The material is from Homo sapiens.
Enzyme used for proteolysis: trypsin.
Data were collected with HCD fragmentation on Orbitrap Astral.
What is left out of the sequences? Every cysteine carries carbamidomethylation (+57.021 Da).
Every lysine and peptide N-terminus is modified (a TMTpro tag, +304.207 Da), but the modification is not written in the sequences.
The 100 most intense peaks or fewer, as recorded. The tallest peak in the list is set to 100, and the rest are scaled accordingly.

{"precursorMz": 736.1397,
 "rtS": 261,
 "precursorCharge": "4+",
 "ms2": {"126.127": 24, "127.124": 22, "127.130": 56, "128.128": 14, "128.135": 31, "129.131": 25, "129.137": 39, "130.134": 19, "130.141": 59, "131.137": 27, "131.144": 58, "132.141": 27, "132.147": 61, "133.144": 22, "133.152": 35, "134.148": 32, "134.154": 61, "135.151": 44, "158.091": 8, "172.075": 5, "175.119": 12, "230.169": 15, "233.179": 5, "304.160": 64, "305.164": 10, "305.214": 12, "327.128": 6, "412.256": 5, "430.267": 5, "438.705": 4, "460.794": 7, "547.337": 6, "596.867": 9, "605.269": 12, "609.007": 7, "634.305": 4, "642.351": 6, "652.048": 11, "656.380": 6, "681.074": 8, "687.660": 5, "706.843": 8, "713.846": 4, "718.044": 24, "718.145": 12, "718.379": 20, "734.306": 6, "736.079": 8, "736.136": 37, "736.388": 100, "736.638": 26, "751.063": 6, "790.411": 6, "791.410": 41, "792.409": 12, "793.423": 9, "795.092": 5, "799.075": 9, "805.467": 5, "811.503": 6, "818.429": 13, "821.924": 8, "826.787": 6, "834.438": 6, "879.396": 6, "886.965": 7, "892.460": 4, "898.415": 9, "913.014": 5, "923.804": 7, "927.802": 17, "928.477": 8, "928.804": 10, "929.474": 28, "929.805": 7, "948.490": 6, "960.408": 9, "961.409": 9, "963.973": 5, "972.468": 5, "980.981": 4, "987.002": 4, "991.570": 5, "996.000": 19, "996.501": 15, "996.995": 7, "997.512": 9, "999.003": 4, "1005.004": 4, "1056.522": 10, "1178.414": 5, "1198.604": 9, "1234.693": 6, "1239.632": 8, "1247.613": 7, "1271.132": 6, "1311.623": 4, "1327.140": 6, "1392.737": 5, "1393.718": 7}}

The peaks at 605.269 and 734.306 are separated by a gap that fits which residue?
Observed difference: 129.037. Matching residue: glutamate (E). Residue mass: 129.043.

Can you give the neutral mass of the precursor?
From (m/z − 1.00728) × 4 we get 2940.530 Da.

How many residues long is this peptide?
The peptide is 16 residues long.

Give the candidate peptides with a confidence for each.
#1 EIEDPNDKKPEEWDER, 99%

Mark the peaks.
- 175.119: y1+
- 304.160: y2+
- 605.269: y4+
- 734.306: y5+
- 960.408: y7+
- 913.014: y9++
- 609.007: y9+++
- 799.075: y14+++
- 547.337: b2+
- 791.410: b4+
- 991.570: b9++
- 158.091: y1-NH3+
- 736.136: parent++++
- 327.128: internal-DPN
- 305.214: cleaved tag
- 126.127: reporter
- 127.124: reporter
- 127.130: reporter
- 128.128: reporter
- 128.135: reporter
- 129.131: reporter
- 129.137: reporter
- 130.134: reporter
- 130.141: reporter
- 131.137: reporter
- 131.144: reporter
- 132.141: reporter
- 132.147: reporter
- 133.144: reporter
- 133.152: reporter
- 134.148: reporter
- 134.154: reporter
- 135.151: reporter
- 305.164: y2+ iso1
- 736.388: parent++++ iso1
- 736.638: parent++++ iso2
- 792.409: b4+ iso1
- 961.409: y7+ iso1

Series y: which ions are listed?
y1, y2, y4, y5, y7, y9 and y14.